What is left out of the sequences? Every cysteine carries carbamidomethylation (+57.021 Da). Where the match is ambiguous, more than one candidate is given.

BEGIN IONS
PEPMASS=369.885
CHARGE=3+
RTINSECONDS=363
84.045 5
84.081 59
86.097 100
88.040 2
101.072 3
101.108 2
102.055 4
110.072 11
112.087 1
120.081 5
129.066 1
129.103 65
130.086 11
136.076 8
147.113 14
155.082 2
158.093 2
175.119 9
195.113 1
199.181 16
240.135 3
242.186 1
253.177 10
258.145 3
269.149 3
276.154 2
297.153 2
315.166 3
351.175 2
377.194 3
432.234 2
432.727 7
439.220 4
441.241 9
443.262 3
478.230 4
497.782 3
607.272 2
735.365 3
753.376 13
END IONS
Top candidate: LIKGEKYEK (firm)
Modifications: none
Formula: C51H86N12O15
Backbone bonds with an ion: 6 of 8
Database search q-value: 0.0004
Protein match: Succinyl-CoA:3-ketoacid coenzyme A transferase 1, mitochondrial (Oxct1, Q9D0K2)
Organism: Mus musculus
Observed mass: 1106.633 Da
Residues the ladder does not order: G4-K6
Interpreted peaks:
86.097,immonium L/I
129.103,y1-H2O
84.081,immonium K-NH3
199.181,a2
147.113,y1
753.376,y6
130.086,y1-NH3
441.241,y7^2+
136.076,immonium Y
432.727,y7-NH3^2+
84.045,immonium E-H2O
439.220,y3
478.230,internal GEKY
102.055,immonium E
258.145,y2-H2O
315.166,internal KGE
497.782,y8^2+
377.194,y6^2+
443.262,internal KGEK
735.365,y6-H2O
276.154,y2
432.234,y7-H2O^2+
101.108,immonium K
242.186,internal IK

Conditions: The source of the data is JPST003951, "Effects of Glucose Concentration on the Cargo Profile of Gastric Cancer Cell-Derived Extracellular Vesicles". Organism of origin: Mus musculus. EVs isolated from conditioned media of GAN-KP cells; proteins analysed by LC-MS/MS on a Q Exactive and searched against SwissProt Mus musculus. Conditions of this sample: strain: GAN-KP gastric cancer cells; material: extracellular vesicles from conditioned medium. The proteins underwent trypsin digestion. Data were collected on Q Exactive.